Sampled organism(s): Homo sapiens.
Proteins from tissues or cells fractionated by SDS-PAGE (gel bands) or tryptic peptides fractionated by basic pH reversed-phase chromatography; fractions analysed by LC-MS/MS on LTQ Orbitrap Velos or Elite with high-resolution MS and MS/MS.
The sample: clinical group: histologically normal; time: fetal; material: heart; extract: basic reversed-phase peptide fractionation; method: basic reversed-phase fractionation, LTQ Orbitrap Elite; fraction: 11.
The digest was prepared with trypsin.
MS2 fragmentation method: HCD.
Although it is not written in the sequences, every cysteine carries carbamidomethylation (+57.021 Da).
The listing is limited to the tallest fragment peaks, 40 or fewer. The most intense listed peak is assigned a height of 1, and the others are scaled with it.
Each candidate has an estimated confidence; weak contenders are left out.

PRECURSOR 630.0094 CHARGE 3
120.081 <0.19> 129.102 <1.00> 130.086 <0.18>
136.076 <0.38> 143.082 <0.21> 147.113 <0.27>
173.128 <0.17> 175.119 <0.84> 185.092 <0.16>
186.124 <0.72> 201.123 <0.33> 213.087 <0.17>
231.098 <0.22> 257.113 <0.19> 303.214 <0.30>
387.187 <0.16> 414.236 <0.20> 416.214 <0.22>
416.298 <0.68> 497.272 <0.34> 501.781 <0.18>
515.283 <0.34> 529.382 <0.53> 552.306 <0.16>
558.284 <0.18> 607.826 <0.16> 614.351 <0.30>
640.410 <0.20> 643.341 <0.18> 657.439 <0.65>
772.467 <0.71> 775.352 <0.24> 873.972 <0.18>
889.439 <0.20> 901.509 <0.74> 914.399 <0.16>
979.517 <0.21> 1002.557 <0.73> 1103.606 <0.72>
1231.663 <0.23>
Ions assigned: 143.082 = b1, 173.128 = internal-TV-CO, 175.119 = y1, 186.124 = internal-GK, 201.123 = internal-TV, 213.087 = internal-ET-H2O, 231.098 = internal-ET, 303.214 = y2, 416.214 = internal-GKET, 416.298 = y3, 501.781 = y8^2+, 529.382 = y4, 552.306 = y9^2+, 558.284 = b5, 607.826 = y10-NH3^2+, 640.410 = y5-NH3, 657.439 = y5, 772.467 = y6, 901.509 = y7, 1002.557 = y8, 1103.606 = y9, 1231.663 = y10
Match: [Carbamyl]-VGKETVQTTEDQILKR
Certainty: very high, 99%
Mods: carbamylation on the N-terminus | Chemical formula: C79H138N24O29 | Calculated mass: 1887.0062 Da | Matched intensity: 65% | Bond coverage: 12 of 15 | Protein match: Vinculin (VCL, P18206) | Position in protein: 57-72 | Protein's organism: Homo sapiens | Order taken from the database: G2-T5